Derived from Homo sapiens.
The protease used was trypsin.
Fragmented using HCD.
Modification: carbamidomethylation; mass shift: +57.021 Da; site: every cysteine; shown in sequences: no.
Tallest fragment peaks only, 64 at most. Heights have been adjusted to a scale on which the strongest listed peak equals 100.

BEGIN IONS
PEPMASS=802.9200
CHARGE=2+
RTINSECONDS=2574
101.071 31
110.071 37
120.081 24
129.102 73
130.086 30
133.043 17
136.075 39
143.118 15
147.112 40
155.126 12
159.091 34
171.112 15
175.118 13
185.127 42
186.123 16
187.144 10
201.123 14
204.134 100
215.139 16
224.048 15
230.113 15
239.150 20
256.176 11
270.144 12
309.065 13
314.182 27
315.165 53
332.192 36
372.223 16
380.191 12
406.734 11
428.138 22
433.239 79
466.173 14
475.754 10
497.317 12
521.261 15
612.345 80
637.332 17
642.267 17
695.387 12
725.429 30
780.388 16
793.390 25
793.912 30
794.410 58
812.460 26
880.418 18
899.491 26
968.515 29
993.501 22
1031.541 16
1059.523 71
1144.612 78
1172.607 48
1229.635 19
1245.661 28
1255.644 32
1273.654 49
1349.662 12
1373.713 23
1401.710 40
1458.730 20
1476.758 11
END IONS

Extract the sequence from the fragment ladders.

The 2+ precursor ion, m/z 802.9200, has neutral mass 1603.825 Da.

From the C-terminus, the y series, with water plus one proton (19.018) as its origin:
y1 147.112: +128.094 = K
y2 204.134: +57.022 = G
y3 332.192: +128.058 = Q
y4 433.239: +101.047 = T
y ion 793.390: +360.151 = a gap that this step does not resolve
y ion 880.418: +87.028 = S
y ion 993.501: +113.083 = L/I
y ion 1349.662: +356.161 = a gap that this step does not resolve
Interval from the last y ion to the full peptide (MH+): 255.17 = a gap consistent with R + V

b ladder from the N-terminus, baseline proton = 1.007:
b2 256.176: +255.169 = a gap consistent with R + V
b4 497.317: +241.141 = a gap consistent with L/I + Q
b5 612.345: +115.028 = D
b6 725.429: +113.084 = L/I
b7 812.460: +87.031 = S
b8 899.491: +87.031 = S
b9 1059.523: +160.032 = C(+57.02)
b10 1172.607: +113.084 = L/I
b11 1273.654: +101.047 = T
b12 1401.710: +128.056 = Q
b13 1458.730: +57.020 = G
Gap from the last b ion to MH+ - H2O: 128.09 = K

Partial sequence: (255.169 Da)(241.141 Da)DLSSCLTQGK. Mass does not tell L from I, so L stands for either.

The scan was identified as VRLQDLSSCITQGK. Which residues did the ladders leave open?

255.169: VR, 255.170 by calculation
241.141: LQ, 241.143 by calculation
Calculated mass 1603.835 Da; observed 1603.825 Da.

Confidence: firm
Peak labels: 101.071 [Imm-Q] | 129.102 [y1-H2O] | 130.086 [y1-NH3] | 133.043 [Imm-C(cam)] | 147.112 [y1] | 186.123 [y2-H2O] | 187.144 [int(IT-CO)] | 201.123 [int(LS)] | 204.134 [y2] | 215.139 [int(IT)] | 230.113 [int(TQ)] | 239.150 [b2-NH3] | 256.176 [b2] | 314.182 [y3-H2O] | 315.165 [y3-NH3] | 332.192 [y3] | 406.734 [b7++] | 433.239 [y4] | 497.317 [b4] | 521.261 [b9-H2O++] | 612.345 [b5] | 637.332 [b11++] | 725.429 [b6] | 793.390 [y7] | 793.912 [parent-H2O++] | 794.410 [parent-NH3++] | 812.460 [b7] | 880.418 [y8] | 899.491 [b8] | 993.501 [y9] | 1059.523 [b9] | 1144.612 [a10] | 1172.607 [b10] | 1245.661 [a11] | 1255.644 [b11-H2O] | 1273.654 [b11] | 1349.662 [y12] | 1373.713 [a12] | 1401.710 [b12] | 1458.730 [b13]